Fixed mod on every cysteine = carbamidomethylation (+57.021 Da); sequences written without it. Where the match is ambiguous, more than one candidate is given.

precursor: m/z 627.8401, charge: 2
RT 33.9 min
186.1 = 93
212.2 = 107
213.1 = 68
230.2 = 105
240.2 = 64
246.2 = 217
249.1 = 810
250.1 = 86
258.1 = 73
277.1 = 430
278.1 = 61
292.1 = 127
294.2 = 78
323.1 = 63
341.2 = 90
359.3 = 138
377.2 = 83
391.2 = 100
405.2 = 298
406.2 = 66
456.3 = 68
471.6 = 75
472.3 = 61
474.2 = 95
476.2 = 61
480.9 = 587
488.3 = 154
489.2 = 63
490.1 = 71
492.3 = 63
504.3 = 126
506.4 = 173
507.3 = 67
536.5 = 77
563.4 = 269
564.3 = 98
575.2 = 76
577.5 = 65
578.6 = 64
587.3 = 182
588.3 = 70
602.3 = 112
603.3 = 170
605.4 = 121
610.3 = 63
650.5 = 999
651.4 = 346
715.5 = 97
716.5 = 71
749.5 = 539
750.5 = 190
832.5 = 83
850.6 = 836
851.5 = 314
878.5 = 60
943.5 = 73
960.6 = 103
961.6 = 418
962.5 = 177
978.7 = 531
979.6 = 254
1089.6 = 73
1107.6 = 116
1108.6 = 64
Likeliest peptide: FEQTVSGFIVK
Probability correct: 99%
Modifications: none | Formula: C59H91N13O17 | Calculated monoisotopic mass: 1253.6656 Da | Precursor error: +0.0 ppm | Precursor neutral mass: 1253.666 Da | Order not fixed by the main ion series: G7-F8
Assignments: y6+ (650.5), y8+ (850.6), a2+ (249.1), y9-H2O++ (480.9), y7+ (749.5), y9+ (978.7), b2+ (277.1), y9-NH3+ (961.6), y6+ iso1 (651.4), y8+ iso1 (851.5), b3+ (405.2), y5+ (563.4), y9+ iso1 (979.6), y2+ (246.2), y7+ iso1 (750.5), b5-H2O+ (587.3), y9-NH3+ iso1 (962.5), y4+ or b4+ (506.4), b4-H2O+ (488.3), y3+ (359.3), b5+ (605.4), y10+ (1107.6), y9-H2O+ (960.6), y5+ iso1 (564.3), a3+ (377.2), y8-H2O+ (832.5), y10-H2O+ (1089.6), b3+ iso1 (406.2), b10+ (1108.6), b8-H2O+ (878.5)

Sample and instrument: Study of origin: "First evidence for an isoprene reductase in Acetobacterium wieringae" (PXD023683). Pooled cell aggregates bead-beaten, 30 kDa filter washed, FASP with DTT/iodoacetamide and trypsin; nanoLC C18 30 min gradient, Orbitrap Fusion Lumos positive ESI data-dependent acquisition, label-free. The sample: organism: enrichment culture (Acetobacterium wieringae and Comamonas sp.); material: cells; medium: H2/bicarbonate minimal medium; treatment: isoprene; time: 10 days. The peptides come from proteins digested with trypsin. Peptides were fragmented with HCD and the spectra were recorded on Orbitrap Fusion Lumos. Fragments were measured at unit resolution, so match them within 0.5 m/z.